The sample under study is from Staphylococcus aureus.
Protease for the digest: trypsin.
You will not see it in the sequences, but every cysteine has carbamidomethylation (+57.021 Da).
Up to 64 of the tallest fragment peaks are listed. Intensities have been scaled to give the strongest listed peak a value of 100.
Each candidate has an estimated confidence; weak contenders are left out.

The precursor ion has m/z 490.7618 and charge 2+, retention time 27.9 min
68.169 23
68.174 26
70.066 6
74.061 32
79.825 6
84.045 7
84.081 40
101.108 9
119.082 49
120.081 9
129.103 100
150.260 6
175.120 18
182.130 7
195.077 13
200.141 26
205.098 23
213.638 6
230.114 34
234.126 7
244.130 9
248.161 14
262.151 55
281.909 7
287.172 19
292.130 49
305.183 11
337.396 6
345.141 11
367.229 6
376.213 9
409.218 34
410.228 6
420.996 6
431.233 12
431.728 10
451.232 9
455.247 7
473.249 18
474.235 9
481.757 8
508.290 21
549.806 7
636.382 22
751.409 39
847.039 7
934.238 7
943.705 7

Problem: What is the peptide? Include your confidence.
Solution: TQDKVYAR
Probability correct: 0.99

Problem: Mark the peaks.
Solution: 84.08 -> imm(K-NH3) | 751.41 -> y6 | 409.22 -> y3 | 230.11 -> b2 | 74.06 -> a1 | 636.38 -> y5 | 508.29 -> y4 | 175.12 -> y1 | 431.23 -> y7-H2O²⁺ | 345.14 -> b3 | 431.73 -> y7-NH3²⁺ | 376.21 -> y6²⁺ | 101.11 -> imm(K) | 481.76 -> precursor-H2O²⁺ | 84.05 -> imm(Q-NH3)